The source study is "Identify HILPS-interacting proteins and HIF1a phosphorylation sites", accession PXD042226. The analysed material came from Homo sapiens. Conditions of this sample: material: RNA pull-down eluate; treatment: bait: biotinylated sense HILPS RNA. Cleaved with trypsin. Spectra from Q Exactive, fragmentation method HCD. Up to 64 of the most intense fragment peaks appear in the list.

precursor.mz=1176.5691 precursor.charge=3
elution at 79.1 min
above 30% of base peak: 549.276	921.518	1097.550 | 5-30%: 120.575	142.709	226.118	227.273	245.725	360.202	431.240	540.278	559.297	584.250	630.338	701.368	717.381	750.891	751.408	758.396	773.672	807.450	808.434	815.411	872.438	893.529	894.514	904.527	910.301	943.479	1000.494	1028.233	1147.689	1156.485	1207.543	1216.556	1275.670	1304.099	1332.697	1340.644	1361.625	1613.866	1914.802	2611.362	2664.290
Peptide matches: {"ESPRPLQLPGAEGPAISDGEEGGGEPGAGGGAAGAAGAGR": "90%"}
Mods: none
Chemical formula: C145H231N47O56
Calculated monoisotopic mass: 3526.6673 Da
Error: +5.2 ppm
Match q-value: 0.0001
Source protein: La-related protein 1 (LARP1, Q6PKG0)
Location: 74-113
Stretches of unproven order: E1-Q7, P9-E12, P14-A15, S17-G22, G23-E25, G34-A35, G37-R40
Annotated peaks: 360.202 [y4+], 431.240 [y5+], 559.297 [y7+], 630.338 [y8+], 701.368 [y9+], 758.396 [y10+], 815.411 [y11+], 872.438 [y12+], 943.479 [y13+], 1000.494 [y14+], 1097.550 [y15+], 549.276 [y15++], 1340.644 [y18+], 1914.802 [y24+], 1304.099 [y32++], 808.434 [b7+], 921.518 [b8+], 1275.670 [b12+], 1332.697 [b13+], 750.891 [b15++], 1613.866 [b16+], 807.450 [b16++], 1207.543 [b25-NH3++], 893.529 [a8+], 226.118 [internal PGA]